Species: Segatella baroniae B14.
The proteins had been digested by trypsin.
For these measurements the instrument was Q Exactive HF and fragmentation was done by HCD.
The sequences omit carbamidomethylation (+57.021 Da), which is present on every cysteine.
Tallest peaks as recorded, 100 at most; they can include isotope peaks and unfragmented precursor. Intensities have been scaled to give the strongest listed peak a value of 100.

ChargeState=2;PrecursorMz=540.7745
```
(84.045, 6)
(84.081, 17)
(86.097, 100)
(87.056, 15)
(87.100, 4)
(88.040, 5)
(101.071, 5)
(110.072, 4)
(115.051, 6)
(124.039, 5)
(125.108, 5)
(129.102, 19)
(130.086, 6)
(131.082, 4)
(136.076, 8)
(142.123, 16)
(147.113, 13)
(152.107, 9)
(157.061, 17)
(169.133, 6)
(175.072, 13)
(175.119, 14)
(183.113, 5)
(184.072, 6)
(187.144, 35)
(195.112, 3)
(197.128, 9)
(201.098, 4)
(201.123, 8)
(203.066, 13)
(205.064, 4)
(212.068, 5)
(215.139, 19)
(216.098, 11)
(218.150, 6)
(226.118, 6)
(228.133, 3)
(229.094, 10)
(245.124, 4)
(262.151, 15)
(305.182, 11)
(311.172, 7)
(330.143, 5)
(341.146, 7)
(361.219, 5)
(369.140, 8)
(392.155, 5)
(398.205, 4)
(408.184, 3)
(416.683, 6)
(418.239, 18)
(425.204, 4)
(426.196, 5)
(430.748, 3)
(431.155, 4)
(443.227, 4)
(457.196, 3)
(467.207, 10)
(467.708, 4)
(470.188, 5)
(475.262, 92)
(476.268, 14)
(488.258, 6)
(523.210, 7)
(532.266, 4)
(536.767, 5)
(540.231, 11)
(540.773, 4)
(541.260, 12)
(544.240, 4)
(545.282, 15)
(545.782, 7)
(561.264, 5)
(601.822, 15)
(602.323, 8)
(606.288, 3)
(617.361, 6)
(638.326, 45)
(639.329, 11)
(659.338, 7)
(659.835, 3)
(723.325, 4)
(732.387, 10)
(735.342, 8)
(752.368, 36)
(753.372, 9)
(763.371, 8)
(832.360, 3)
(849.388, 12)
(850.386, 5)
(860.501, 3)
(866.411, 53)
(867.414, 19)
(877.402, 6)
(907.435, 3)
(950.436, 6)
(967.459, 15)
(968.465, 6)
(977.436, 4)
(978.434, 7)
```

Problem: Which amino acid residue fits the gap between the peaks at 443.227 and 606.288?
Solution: The two peaks differ by 163.061; this matches tyrosine (Y), residue mass 163.063.

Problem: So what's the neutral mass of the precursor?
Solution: Computed: 1079.534 Da. Method: (m/z − 1.00728) × 2.

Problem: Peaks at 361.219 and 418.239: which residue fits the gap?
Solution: The gap amounts to 57.020; the matching residue is glycine (G) at residue mass 57.021.

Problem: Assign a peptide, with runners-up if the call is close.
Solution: LTNNYGGVSR, probability 0.99

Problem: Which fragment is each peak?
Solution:
  86.097 imm. L/I
  87.056 imm. N
  87.100 imm. L/I+i
  115.051 GG internal
  136.076 imm. Y
  175.119 y1
  187.144 a2
  197.128 b2-H2O
  201.098 NN-CO internal
  215.139 b2
  216.098 TN internal
  229.094 NN internal
  245.124 y2-NH3
  262.151 y2
  311.172 b3-H2O
  330.143 TNN internal
  361.219 y3
  392.155 NNY internal
  418.239 y4
  426.196 b4-NH3
  443.227 b4
  475.262 y5
  476.268 y5+i
  532.266 prec-NH3^2
  540.773 prec^2
  606.288 b5
  638.326 y6
  639.329 y6+i
  735.342 y7-NH3
  752.368 y7
  753.372 y7+i
  849.388 y8-NH3
  850.386 y8-NH3+i
  866.411 y8
  867.414 y8+i
  950.436 y9-NH3
  967.459 y9
  968.465 y9+i

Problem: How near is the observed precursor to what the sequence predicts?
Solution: The expected m/z is 540.7753, making the error -1.4 ppm.

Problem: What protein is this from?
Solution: Sialic acid-specific 9-O-acetylesterase (PBR_0354, D8DY05), residues 399 to 408.